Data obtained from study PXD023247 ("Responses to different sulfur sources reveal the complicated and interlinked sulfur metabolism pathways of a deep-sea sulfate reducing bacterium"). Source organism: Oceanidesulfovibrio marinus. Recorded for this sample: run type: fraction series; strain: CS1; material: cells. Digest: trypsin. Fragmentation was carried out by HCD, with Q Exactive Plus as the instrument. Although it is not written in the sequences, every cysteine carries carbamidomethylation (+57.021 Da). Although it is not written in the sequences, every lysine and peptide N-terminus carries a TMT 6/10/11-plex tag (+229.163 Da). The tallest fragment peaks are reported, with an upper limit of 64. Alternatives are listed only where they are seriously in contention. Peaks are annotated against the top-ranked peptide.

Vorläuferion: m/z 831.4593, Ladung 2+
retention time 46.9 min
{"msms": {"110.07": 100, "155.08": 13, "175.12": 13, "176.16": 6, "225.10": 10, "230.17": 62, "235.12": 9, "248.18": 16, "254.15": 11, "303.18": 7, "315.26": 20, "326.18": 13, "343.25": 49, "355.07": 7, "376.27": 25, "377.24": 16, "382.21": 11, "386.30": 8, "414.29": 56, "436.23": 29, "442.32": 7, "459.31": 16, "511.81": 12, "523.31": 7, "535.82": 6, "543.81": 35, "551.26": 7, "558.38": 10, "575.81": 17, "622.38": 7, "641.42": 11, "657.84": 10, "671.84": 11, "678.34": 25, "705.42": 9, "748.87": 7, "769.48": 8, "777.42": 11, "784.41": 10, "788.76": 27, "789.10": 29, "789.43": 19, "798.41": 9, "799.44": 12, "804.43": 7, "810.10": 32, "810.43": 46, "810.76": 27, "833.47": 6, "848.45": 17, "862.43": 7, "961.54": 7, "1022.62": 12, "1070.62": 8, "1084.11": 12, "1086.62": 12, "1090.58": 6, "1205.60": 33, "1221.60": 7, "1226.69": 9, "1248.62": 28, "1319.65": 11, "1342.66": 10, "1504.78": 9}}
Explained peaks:
mz,ion
175.12,y1
230.17,cleaved tag
315.26,a1
343.25,b1
386.30,a2
414.29,b2
436.23,y3
551.26,y4
1226.69,b10
1248.62,y11
1319.65,y12
Ranked matches:
#1 LAPGLSTLEDFNR | 65%
#2 anything else | 35%
Precursor neutral mass: 1660.904 Da